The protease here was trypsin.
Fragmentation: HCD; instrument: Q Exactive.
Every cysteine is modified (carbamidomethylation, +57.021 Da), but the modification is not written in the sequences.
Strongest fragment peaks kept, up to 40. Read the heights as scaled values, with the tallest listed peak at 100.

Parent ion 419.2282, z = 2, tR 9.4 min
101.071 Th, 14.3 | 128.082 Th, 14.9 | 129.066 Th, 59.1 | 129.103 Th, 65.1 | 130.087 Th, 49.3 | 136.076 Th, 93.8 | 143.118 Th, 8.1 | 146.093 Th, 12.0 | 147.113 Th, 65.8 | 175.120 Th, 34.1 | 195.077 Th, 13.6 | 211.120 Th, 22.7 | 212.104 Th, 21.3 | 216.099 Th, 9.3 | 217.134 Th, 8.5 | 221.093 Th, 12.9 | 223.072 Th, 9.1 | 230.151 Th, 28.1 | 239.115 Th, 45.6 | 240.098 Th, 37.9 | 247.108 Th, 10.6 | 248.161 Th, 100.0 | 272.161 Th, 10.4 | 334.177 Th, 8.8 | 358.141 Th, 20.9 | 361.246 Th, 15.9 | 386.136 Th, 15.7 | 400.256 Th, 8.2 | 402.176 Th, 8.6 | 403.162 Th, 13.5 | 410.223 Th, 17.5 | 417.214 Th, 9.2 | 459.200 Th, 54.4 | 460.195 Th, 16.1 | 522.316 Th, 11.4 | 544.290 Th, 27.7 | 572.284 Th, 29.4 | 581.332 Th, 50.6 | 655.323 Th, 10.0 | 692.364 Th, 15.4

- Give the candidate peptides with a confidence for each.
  {"QQYGLTK": 0.99}

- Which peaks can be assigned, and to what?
  a1 101.071; y1-H2O 129.103; y1-NH3 130.087; imm(Y) 136.076; y1 147.113; internal-YG 221.093; y2-H2O 230.151; b2-H2O 239.115; b2-NH3 240.098; y2 248.161; internal-GLT 272.161; internal-YGL 334.177; y3 361.246; y4-H2O 400.256; b3-H2O 402.176; b3-NH3 403.162; precursor-H2O(2+) 410.223; b4-H2O 459.200; b5-H2O 572.284; y5 581.332; y6-NH3 692.364